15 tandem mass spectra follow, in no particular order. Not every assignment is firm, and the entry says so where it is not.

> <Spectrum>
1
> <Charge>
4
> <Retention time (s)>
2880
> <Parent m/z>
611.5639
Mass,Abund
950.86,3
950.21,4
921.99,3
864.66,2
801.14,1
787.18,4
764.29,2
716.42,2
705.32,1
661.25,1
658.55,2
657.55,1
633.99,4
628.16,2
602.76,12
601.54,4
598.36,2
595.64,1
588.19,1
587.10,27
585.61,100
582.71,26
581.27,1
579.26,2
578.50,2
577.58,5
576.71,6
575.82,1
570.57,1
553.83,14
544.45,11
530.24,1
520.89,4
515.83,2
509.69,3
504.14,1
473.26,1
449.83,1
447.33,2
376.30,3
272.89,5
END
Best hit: [TMT6plex]-ATTDNS[Phospho]PSSK[TMT6plex]AEDGPAK[TMT6plex]
Chance of being right: 65%
Other contenders: [TMT6plex]-ATTDNSPSS[Phospho]K[TMT6plex]AEDGPAK[TMT6plex] (5%); [TMT6plex]-ATTDNSPS[Phospho]SK[TMT6plex]AEDGPAK[TMT6plex] (5%); [TMT6plex]-ATT[Phospho]DNSPSSK[TMT6plex]AEDGPAK[TMT6plex] (5%); other (20%)
Too few site-determining ions to place the modification firmly.
Source protein: Neuromodulin (Gap43, P06837); Location: 137-153; Observed mass: 2442.226 Da
Fragment ions, assuming the first: 272.89 is y3^2 | 376.30 is y1 | 515.83 is y11^3 | 544.45 is y3 | 585.61 is b9^2 | 587.10 is prec-H3PO4^4 | 601.54 is y4 | 716.42 is y5 | 950.21 is b15-H3PO4^2

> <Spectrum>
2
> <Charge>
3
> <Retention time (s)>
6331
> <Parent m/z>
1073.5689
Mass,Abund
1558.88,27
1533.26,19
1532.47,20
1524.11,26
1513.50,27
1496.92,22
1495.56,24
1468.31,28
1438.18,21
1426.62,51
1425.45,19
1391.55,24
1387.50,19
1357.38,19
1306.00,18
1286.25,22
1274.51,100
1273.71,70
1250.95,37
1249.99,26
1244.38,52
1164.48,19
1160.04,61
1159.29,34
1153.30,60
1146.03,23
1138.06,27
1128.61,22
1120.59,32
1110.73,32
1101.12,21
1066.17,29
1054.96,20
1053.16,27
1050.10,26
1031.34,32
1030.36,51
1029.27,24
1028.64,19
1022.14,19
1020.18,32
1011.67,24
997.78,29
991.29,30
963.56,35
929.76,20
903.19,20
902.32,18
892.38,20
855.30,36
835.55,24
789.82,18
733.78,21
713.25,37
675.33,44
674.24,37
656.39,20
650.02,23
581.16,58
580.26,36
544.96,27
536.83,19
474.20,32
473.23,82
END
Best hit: [TMT6plex]-DYFFK[TMT6plex]PPINQFSLNFLDQELER
Chance of being right: 90%
Explained intensity: 14%; Source protein: Adenylate cyclase type 9 (Adcy9, P51830); Location: 740-761; Observed mass: 3217.685 Da
Fragment ions: 580.26 is b5^2 | 674.24 is y5 | 733.78 is b8^2 | 855.30 is b10^2 or y19^3 | 902.32 is y7 | 1028.64 is b13^2 | 1030.36 is y17^2 | 1159.29 is b15^2 | 1438.18 is y21^2

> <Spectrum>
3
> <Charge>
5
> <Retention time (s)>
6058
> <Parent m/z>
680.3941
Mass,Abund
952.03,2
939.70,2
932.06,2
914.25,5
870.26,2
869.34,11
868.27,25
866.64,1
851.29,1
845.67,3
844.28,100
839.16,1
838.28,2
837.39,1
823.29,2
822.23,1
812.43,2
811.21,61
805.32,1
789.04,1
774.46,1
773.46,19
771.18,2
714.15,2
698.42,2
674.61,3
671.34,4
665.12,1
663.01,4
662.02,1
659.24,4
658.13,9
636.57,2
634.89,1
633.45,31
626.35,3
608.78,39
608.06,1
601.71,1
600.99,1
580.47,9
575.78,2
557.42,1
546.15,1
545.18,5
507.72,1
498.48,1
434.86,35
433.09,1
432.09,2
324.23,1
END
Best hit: [TMT6plex]-NFLTAAIRPHGIFGPRDPQLVPILIDAAR
Chance of being right: 90%
Explained intensity: 65%; Source protein: Sterol-4-alpha-carboxylate 3-dehydrogenase, decarboxylating (Nsdhl, Q9R1J0); Location: 181-209; Observed mass: 3396.934 Da
Fragment ions: 434.86 is y8^2 | 545.18 is y5 | 546.15 is y5+i | 658.13 is y6 | 659.24 is y6+i | 771.18 is y7 | 773.46 is b19^3 | 811.21 is b20^3 | 844.28 is b21^3 | 868.27 is y8 | 869.34 is y8+i

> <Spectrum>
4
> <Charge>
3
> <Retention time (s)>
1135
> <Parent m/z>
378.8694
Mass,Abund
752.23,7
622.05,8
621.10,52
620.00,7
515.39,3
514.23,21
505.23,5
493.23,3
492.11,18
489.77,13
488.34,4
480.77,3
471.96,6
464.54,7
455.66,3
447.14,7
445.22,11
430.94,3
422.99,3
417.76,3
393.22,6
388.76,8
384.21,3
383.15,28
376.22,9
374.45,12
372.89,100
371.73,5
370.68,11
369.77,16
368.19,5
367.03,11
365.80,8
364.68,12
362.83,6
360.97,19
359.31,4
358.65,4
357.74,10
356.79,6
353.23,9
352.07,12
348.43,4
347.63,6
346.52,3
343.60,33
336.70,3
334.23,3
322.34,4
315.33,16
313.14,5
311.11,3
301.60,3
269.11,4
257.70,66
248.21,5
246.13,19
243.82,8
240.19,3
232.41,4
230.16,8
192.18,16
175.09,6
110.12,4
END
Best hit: [TMT6plex]-YVEMHAR
Chance of being right: 99%
Explained intensity: 52%; Source protein: Repulsive guidance molecule B (Rgmb, Q7TQ33); Location: 271-277; Observed mass: 1133.586 Da
Fragment ions: 175.09 is y1 | 192.18 is y3^2 | 246.13 is y2 | 257.70 is y4^2 | 372.89 is prec-H2O^3 | 383.15 is y3 | 384.21 is y3+i | 393.22 is b1 | 445.22 is b5^2 | 480.77 is b6^2 | 492.11 is b2 | 493.23 is b2+i | 514.23 is y4 | 515.39 is y4+i | 621.10 is b3 | 622.05 is b3+i | 752.23 is b4

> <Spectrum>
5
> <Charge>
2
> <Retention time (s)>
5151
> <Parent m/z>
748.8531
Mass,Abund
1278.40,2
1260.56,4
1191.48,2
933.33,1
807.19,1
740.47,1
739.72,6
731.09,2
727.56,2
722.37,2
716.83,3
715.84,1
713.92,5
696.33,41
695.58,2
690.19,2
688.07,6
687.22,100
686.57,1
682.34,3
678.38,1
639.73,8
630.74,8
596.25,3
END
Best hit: [TMT6plex]-TDMIDQEESIS
Chance of being right: 90%
Explained intensity: 8%; Source protein: Translin-associated protein X (Tsnax, Q9QZE7); Location: 280-290; Observed mass: 1495.692 Da
Fragment ions: 690.19 is b4 | 739.72 is prec-H2O^2 | 933.33 is b6 | 1191.48 is b8 | 1260.56 is b9-H2O | 1278.40 is b9

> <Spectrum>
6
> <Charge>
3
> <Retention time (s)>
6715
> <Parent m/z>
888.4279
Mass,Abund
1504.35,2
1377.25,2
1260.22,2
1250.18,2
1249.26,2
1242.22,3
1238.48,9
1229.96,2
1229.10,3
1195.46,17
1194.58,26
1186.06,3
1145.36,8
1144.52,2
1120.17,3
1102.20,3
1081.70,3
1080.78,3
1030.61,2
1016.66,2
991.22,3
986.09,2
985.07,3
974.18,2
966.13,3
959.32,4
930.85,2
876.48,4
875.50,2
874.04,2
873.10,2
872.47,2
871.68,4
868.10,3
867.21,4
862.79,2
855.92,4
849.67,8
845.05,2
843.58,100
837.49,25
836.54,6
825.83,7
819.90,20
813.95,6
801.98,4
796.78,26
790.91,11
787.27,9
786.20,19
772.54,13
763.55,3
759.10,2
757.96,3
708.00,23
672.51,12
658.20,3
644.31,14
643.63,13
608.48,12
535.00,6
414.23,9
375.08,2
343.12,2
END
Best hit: [TMT6plex]-LAPFQPQGFAGAEEDEDEQVSAV
Chance of being right: 90%
Explained intensity: 24%; Source protein: Rap guanine nucleotide exchange factor 2 (Rapgef2, Q8CHG7); Location: 1474-1496; Observed mass: 2662.262 Da
Fragment ions: 343.12 is b1 | 375.08 is y4 | 414.23 is b2 | 608.48 is b9^2 | 672.51 is b11^2 | 708.00 is b12^2 | 763.55 is b13-H2O^2 | 772.54 is b13^2 | 876.48 is y8 | 991.22 is y9 | 1194.58 is b20^2 | 1229.10 is b21-H2O^2 | 1238.48 is b21^2

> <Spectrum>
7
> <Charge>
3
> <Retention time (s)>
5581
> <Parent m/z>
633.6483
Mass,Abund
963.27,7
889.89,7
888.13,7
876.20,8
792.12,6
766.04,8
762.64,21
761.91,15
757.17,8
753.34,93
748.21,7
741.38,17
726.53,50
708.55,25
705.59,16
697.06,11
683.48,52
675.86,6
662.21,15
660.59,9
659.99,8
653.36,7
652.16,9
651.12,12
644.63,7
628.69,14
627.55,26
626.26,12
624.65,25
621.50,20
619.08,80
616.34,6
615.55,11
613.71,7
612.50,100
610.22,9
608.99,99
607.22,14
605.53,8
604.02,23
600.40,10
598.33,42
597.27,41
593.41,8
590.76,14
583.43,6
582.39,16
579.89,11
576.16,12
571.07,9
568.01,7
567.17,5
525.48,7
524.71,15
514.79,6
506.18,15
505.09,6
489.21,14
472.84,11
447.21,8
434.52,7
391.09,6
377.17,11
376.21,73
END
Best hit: [TMT6plex]-NNPWFC[Carbamidomethyl]DC[Carbamidomethyl]SIK[TMT6plex]
Chance of being right: 90%
Explained intensity: 25%; Source protein: Leucine-rich repeat transmembrane protein FLRT2 (Flrt2, Q8BLU0); Location: 309-319; Observed mass: 1897.923 Da
Fragment ions: 376.21 is y1 | 377.17 is y1+i | 489.21 is y2 | 506.18 is y6^2 | 524.71 is b6^2 | 576.16 is y3 | 579.89 is y7^2 | 582.39 is b7^2 | 662.21 is b8^2 | 741.38 is b4 | 753.34 is b10-H2O^2 | 762.64 is b10^2

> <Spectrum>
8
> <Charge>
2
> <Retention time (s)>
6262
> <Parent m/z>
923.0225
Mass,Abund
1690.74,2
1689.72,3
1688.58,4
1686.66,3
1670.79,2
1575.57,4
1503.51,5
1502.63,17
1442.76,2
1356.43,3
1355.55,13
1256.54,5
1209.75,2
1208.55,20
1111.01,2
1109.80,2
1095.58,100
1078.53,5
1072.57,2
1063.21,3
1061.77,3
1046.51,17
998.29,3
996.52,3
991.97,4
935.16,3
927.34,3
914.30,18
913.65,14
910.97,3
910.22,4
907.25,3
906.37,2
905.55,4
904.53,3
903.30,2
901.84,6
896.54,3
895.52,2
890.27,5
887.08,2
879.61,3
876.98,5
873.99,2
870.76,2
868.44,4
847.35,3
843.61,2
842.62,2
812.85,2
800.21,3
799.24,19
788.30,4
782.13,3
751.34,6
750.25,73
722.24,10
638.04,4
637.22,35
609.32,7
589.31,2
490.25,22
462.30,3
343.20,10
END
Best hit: [TMT6plex]-LFFLPAQPLWNNR
Chance of being right: 99%
Explained intensity: 75%; Source protein: Double-strand-break repair protein rad21 homolog (Rad21, Q61550); Location: 372-384; Observed mass: 1844.030 Da
Fragment ions: 343.20 is b1 | 462.30 is a2 | 490.25 is b2 | 609.32 is a3 | 637.22 is b3 | 638.04 is b3+i | 722.24 is a4 | 750.25 is b4 | 751.34 is b4+i | 799.24 is y6 | 800.21 is y6+i | 847.35 is b5 | 910.22 is y7-NH3 | 913.65 is prec-H2O^2 | 927.34 is y7 | 998.29 is y8 | 1046.51 is b7 | 1095.58 is y9 | 1208.55 is y10 | 1256.54 is b9 | 1355.55 is y11 | 1356.43 is y11+i | 1442.76 is b10 | 1502.63 is y12 | 1503.51 is y12+i | 1670.79 is b12

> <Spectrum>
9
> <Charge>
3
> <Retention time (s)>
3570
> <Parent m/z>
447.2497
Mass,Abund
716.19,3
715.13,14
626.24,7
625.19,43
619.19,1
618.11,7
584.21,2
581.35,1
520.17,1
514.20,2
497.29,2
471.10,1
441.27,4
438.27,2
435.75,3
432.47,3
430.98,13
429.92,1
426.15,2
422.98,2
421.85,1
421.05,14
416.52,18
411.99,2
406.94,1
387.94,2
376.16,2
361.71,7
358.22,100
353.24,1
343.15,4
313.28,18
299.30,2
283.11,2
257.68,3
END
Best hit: [TMT6plex]-LPGQPPASMGR
Chance of being right: 90%
Explained intensity: 70%; Source protein: Rab GDP dissociation inhibitor beta (Gdi2, Q61598); Location: 58-68; Observed mass: 1338.727 Da
Fragment ions: 313.28 is b4^2 | 343.15 is b1 | 358.22 is y7^2 | 361.71 is b5^2 | 497.29 is b3 | 618.11 is y6 | 619.19 is y6+i | 625.19 is b4 | 626.24 is b4+i | 715.13 is y7 | 716.19 is y7+i

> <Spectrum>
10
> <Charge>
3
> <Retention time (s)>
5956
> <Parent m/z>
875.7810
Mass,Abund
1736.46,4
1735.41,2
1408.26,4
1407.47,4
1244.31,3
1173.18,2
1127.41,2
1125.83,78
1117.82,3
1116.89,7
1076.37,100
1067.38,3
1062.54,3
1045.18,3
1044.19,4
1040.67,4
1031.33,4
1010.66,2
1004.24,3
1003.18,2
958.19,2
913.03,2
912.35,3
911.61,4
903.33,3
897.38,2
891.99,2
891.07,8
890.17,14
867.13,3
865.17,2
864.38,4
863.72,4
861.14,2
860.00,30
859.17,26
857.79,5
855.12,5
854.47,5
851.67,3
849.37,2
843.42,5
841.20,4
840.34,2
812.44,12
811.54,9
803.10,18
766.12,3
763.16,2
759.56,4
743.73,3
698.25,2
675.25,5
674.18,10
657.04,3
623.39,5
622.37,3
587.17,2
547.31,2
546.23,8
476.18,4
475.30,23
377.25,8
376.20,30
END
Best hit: [TMT6plex]-SASQYFMEAYNTISEQAVK[TMT6plex]
Chance of being right: 99%
Explained intensity: 66%; Source protein: Disks large-associated protein 1 (Dlgap1, Q9D415); Location: 237-255; Observed mass: 2624.321 Da
Fragment ions: 376.20 is y1 | 377.25 is y1+i | 475.30 is y2 or b3 | 546.23 is y3 | 547.31 is y3+i | 674.18 is y4 | 675.25 is y4+i | 766.12 is b5 | 803.10 is y5 or b12-H2O^2 | 811.54 is b12^2 | 859.17 is b13-H2O^2 | 890.17 is y6 | 891.07 is y6+i | 1031.33 is b16-H2O^2 | 1076.37 is y16^2 or b17^2 | 1125.83 is b18^2 | 1244.31 is b9 | 1407.47 is b10

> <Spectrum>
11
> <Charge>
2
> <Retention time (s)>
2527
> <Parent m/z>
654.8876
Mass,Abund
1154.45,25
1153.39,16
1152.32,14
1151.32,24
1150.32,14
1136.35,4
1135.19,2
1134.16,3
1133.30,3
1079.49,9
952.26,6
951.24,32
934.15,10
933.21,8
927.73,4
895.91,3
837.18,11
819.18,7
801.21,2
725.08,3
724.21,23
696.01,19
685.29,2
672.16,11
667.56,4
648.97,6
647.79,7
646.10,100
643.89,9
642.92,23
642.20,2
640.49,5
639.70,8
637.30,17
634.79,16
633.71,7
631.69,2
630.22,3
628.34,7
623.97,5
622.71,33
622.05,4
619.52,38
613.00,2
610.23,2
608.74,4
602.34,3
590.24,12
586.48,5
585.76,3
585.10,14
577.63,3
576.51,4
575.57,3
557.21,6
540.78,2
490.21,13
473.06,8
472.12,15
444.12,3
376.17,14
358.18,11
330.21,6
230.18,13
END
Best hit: [TMT6plex]-QNLSFNK[TMT6plex]
Chance of being right: 99%
Explained intensity: 42%; Source protein: Cytochrome c oxidase assembly factor 8 (Coa8, Q9CQW7); Location: 102-108; Observed mass: 1307.761 Da
Fragment ions: 330.21 is a1 | 358.18 is b1 or y1-H2O | 376.17 is y1 | 444.12 is a2 | 472.12 is b2 | 490.21 is y2 | 557.21 is a3 | 585.10 is b3 | 637.30 is y3 | 646.10 is prec-H2O^2 | 672.16 is b4 | 724.21 is y4 | 725.08 is y4+i | 801.21 is b5-H2O | 837.18 is y5 | 933.21 is b6 | 951.24 is y6 | 952.26 is y6+i

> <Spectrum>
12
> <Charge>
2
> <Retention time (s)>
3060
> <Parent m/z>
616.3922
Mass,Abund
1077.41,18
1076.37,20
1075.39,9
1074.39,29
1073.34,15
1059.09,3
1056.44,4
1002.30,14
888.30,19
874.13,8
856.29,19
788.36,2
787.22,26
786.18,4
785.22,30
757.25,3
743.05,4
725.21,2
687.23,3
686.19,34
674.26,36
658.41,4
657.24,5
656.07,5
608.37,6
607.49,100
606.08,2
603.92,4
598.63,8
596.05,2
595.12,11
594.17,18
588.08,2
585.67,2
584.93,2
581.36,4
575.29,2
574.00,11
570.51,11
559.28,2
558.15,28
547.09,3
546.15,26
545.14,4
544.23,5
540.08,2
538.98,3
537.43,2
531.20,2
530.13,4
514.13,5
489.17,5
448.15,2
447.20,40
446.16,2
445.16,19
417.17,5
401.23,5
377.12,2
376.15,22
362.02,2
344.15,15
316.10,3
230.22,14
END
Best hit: [TMT6plex]-NTLQVAK[TMT6plex]
Chance of being right: 99%
Explained intensity: 63%; Source protein: Phospholipid-transporting ATPase ABCA3 (Abca3, Q8R420); Location: 1082-1088; Observed mass: 1230.770 Da
Fragment ions: 316.10 is a1 | 344.15 is b1 | 376.15 is y1 | 377.12 is y1+i | 417.17 is a2 | 445.16 is b2 | 446.16 is b2+i | 447.20 is y2 | 448.15 is y2+i | 530.13 is a3 | 546.15 is y3 | 547.09 is y3+i | 558.15 is b3 | 559.28 is b3+i | 607.49 is prec-H2O^2 | 657.24 is y4-NH3 | 674.26 is y4 | 686.19 is b4 | 687.23 is b4+i | 757.25 is a5 | 785.22 is b5 | 786.18 is b5+i | 787.22 is y5 | 788.36 is y5+i | 856.29 is b6 | 888.30 is y6

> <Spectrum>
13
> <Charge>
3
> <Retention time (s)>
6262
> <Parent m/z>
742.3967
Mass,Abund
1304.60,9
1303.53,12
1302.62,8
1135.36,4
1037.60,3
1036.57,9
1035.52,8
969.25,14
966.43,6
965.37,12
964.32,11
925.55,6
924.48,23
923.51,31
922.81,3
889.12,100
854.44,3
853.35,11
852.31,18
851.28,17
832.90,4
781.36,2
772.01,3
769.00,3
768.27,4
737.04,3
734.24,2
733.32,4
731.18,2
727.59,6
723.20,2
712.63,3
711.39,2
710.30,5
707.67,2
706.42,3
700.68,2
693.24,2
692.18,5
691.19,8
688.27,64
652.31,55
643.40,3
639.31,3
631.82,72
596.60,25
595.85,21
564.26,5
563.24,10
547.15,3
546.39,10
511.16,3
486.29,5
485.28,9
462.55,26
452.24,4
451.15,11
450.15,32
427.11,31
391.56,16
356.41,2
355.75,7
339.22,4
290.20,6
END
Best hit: [TMT6plex]-GVVPGAAAAPAVAIC[Carbamidomethyl]QLC[Carbamidomethyl]DR
Chance of being right: 99%
Explained intensity: 51%; Source protein: Tripartite motif-containing protein 67 (Trim67, Q505D9); Location: 189-208; Observed mass: 2224.168 Da
Fragment ions: 290.20 is y2 | 450.15 is y3 | 451.15 is y3+i | 485.28 is b3 | 546.39 is b11^2 | 563.24 is y4 | 595.85 is b12^2 | 631.82 is b13^2 | 639.31 is b5 | 652.31 is y11^2 | 688.27 is b14^2 | 691.19 is y5 | 710.30 is b6 | 711.39 is b6+i | 781.36 is b7 | 851.28 is y6 | 923.51 is b9 | 924.48 is b9+i | 964.32 is y7 | 1035.52 is y8 | 1302.62 is y11

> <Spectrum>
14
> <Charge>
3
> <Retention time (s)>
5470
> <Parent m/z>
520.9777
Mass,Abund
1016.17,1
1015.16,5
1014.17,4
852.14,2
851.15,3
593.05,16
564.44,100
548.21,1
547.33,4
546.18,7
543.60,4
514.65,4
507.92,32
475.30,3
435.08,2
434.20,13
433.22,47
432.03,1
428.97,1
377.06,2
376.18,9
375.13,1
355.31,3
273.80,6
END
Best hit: [TMT6plex]-AALVDINC[Carbamidomethyl]VK[TMT6plex]
Chance of being right: 90%
Explained intensity: 12%; Source protein: Long-chain-fatty-acid--CoA ligase 4 (Acsl4, Q9QUJ7); Location: 214-223; Observed mass: 1559.911 Da
Fragment ions: 376.18 is y1 | 377.06 is y1+i | 475.30 is y2 | 543.60 is b8^2 | 593.05 is b9^2

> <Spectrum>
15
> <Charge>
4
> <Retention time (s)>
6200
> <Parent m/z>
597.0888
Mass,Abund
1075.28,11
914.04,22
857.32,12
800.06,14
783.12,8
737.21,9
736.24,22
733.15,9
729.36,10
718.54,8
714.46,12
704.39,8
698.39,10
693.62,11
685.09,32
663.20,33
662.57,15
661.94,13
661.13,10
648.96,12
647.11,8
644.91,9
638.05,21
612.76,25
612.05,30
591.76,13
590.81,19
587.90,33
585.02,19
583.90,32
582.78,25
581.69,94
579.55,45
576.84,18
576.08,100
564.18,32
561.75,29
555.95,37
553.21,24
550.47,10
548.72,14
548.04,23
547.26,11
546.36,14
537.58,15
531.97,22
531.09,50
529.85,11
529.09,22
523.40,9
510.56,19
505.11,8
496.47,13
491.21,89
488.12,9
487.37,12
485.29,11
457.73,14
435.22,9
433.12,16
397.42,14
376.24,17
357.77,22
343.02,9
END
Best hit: [TMT6plex]-DWLGVGGPVLTPPQEHPK[TMT6plex]
Chance of being right: 90%
Explained intensity: 19%; Source protein: Single-strand selective monofunctional uracil DNA glycosylase (Smug1, Q6P5C5); Location: 108-125; Observed mass: 2384.326 Da
Fragment ions: 376.24 is y1 | 531.09 is b2 | 531.97 is b2+i | 555.95 is b9^2 | 581.69 is y15^3 or y8^2 | 663.20 is b11^2

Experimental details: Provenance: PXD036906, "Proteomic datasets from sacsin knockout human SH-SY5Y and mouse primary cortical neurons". Sample from Mus musculus. Digest: trypsin. The fragments were produced by CID. MS2 resolution: low (0.5 m/z tolerance).